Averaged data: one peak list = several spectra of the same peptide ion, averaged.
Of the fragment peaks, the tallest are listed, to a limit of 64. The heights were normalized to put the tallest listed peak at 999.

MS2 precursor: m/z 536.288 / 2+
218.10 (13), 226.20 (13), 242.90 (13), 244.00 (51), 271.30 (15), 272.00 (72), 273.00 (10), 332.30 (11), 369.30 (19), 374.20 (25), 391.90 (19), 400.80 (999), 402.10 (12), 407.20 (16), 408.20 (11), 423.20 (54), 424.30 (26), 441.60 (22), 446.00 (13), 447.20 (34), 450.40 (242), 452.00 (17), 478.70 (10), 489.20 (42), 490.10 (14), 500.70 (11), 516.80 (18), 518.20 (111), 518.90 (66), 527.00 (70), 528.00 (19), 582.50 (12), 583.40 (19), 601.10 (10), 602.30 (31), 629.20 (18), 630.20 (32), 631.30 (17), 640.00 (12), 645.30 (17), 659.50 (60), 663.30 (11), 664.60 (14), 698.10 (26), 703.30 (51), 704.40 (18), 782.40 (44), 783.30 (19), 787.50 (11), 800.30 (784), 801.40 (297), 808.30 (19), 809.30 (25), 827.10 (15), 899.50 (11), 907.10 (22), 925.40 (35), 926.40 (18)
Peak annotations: 374.20 y4; 489.20 y5; 602.30 y6; 703.30 y7; 800.30 y8; 400.80 y8++; 450.40 y9++; 272.00 b3; 925.40 b10; 782.40 y8-H2O; 809.30 b9-NH3; 244.00 a3; 490.10 y5 iso1; 704.40 y7 iso1; 783.30 y8-H2O iso1; 801.40 y8 iso1; 926.40 b10 iso1
Candidates:
#1 GDVPTLDGAVK 99%
Formula: C46H78N12O17; Cleavages seen: 7 of 10; Protein match: Cytochrome c peroxidase Ccp (ccp, P37197); Order taken from the database: G1-D2, G8-V10

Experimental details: The sample comes from Escherichia coli. Spectra were acquired by CID fragmentation. MS2 resolution: low (0.5 m/z tolerance).